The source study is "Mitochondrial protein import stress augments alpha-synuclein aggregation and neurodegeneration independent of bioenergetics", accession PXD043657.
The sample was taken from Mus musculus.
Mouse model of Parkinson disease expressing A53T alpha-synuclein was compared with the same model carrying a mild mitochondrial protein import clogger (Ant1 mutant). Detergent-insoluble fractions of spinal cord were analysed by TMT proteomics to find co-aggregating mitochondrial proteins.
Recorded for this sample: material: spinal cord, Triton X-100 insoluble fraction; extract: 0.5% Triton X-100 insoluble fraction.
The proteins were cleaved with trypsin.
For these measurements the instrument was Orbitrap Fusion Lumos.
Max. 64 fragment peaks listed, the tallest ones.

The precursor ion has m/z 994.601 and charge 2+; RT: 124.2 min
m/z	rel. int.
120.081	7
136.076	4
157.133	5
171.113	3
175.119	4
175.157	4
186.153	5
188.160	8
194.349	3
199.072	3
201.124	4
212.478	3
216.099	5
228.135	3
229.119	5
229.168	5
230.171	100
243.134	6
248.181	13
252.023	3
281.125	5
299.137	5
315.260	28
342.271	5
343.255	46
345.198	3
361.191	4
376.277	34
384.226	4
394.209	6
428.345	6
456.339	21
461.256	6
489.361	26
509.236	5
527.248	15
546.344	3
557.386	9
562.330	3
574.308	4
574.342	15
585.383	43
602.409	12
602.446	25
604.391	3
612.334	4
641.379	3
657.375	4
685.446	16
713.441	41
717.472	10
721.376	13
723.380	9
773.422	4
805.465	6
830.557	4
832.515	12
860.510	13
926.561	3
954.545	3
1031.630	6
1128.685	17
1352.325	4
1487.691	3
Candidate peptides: {"(tmt)-ILEQFPGGSIDLLK(tmt)": 0.99}
Formula: C87[13C]8H156N18[15N]2O25; Calculated mass: 1987.1760 Da; Share of listed intensity explained: 70%; Organism: Mus musculus; Neutral mass: 1987.187 Da; Order not shown by the fragments: G7-S9
Labelled peaks:
| m/z | ion |
|---|---|
| 120.081 | imm(F) |
| 201.124 | int(SI) |
| 229.119 | int(ID) |
| 230.171 | cleaved tag |
| 243.134 | int(LE) |
| 299.137 | int(PGGS) |
| 315.260 | a1 |
| 343.255 | b1 |
| 376.277 | y1 |
| 428.345 | a2 |
| 456.339 | b2 |
| 489.361 | y2 |
| 527.248 | int(PGGSID) |
| 557.386 | a3 |
| 585.383 | b3 |
| 602.446 | y3 |
| 685.446 | a4 |
| 713.441 | b4 |
| 717.472 | y4 |
| 830.557 | y5 |
| 832.515 | a5 |
| 860.510 | b5 |
| 1031.630 | y8 |
| 1128.685 | y9 |